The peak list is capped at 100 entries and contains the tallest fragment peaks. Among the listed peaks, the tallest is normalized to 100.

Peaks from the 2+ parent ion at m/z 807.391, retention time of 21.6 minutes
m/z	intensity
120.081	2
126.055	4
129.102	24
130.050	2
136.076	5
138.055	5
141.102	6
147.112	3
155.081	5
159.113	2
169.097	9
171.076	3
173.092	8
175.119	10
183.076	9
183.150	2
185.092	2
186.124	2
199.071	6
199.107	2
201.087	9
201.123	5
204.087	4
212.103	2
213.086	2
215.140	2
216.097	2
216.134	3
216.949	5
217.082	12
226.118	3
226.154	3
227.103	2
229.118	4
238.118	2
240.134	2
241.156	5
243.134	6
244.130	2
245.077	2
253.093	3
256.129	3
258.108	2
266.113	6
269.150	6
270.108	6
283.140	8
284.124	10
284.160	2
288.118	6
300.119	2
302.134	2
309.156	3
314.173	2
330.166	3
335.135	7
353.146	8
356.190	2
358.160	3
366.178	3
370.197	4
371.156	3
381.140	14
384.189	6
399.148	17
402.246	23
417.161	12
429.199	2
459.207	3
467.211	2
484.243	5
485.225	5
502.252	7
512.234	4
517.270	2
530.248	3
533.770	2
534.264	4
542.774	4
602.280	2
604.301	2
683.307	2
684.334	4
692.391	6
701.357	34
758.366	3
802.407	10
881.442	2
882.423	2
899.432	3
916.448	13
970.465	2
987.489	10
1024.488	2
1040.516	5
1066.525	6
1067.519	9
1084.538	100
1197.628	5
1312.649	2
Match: EATDLPANTPSDVQR 99%
Mods: none | Share of listed intensity explained: 65% | Observed mass: 1612.767 Da | Order not fixed by the main ion series: E1-A2, V13-Q14
Peak labels: 175.119 is y1, 402.246 is y3, 517.270 is y4, 604.301 is y5, 701.357 is y6, 802.407 is y7, 916.448 is y8, 987.489 is y9, 1084.538 is y10, 542.774 is y10++, 1197.628 is y11, 1312.649 is y12, 201.087 is b2, 302.134 is b3, 417.161 is b4, 530.248 is b5, 684.334 is y6-NH3, 970.465 is y9-NH3, 1066.525 is y10-H2O, 1067.519 is y10-NH3, 533.770 is y10-H2O++, 534.264 is y10-NH3++, 183.076 is b2-H2O, 284.124 is b3-H2O, 399.148 is b4-H2O, 512.234 is b5-H2O, 173.092 is a2, 502.252 is a5, 141.102 is PA-CO internal, 169.097 is PA internal, 185.092 is PS internal, 199.071 is TD-H2O internal, 199.107 is TP internal, 201.123 is DL-CO internal, 216.097 is NT internal, 217.082 is TD internal, 229.118 is DL internal, 270.108 is ATD-H2O internal, 283.140 is PAN internal, 288.118 is ATD internal, 300.119 is PSD internal, 330.166 is TDL internal, 384.189 is PANT internal

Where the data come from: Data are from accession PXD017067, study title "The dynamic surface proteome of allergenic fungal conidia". Experimental condition: organism: Alternaria alternata; material: resting conidia. Cleavage enzyme: trypsin. Instrument | Q Exactive.